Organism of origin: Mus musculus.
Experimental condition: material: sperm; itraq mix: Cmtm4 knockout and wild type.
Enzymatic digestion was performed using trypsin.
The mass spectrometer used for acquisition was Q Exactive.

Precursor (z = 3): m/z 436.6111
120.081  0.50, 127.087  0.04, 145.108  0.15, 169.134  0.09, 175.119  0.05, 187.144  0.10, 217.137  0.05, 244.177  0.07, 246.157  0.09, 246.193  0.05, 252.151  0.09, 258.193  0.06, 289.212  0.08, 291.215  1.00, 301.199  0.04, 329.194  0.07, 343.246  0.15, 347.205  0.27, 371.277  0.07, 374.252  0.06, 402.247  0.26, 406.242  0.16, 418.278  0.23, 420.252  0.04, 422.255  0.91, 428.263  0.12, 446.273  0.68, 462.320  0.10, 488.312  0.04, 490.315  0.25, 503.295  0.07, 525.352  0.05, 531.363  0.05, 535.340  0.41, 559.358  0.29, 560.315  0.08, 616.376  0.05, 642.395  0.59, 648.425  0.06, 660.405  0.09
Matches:
* [+144.1021]-TTVITILMK[+144.1021]: 99%
Elemental formula: C54[13C]6H110N12[15N]2O15S; Backbone bonds with an ion: 8 of 8; From protein: Dynein axonemal heavy chain 8 (Dnah8, Q91XQ0); Protein positions: 2376-2384; Measured neutral mass: 1306.811 Da; Order taken from the database: none
Identified fragments:
120.081  0.50 ?, 127.087  0.04 ?, 145.108  0.15 cleaved tag, 169.134  0.09 ?, 175.119  0.05 ?, 187.144  0.10 ?, 217.137  0.05 ?, 244.177  0.07 ?, 246.157  0.09 b1, 246.193  0.05 ?, 252.151  0.09 ?, 258.193  0.06 ?, 289.212  0.08 ?, 291.215  1.00 y1, 301.199  0.04 ?, 329.194  0.07 b2-H2O, 343.246  0.15 ?, 347.205  0.27 b2, 371.277  0.07 ?, 374.252  0.06 ?, 402.247  0.26 ?, 406.242  0.16 ?, 418.278  0.23 a3, 420.252  0.04 ?, 422.255  0.91 y2, 428.263  0.12 b3-H2O, 446.273  0.68 b3, 462.320  0.10 ?, 488.312  0.04 ?, 490.315  0.25 ?, 503.295  0.07 ?, 525.352  0.05 ?, 531.363  0.05 a4, 535.340  0.41 y3, 559.358  0.29 b4, 560.315  0.08 ?, 616.376  0.05 ?, 642.395  0.59 b5-H2O, 648.425  0.06 y4, 660.405  0.09 b5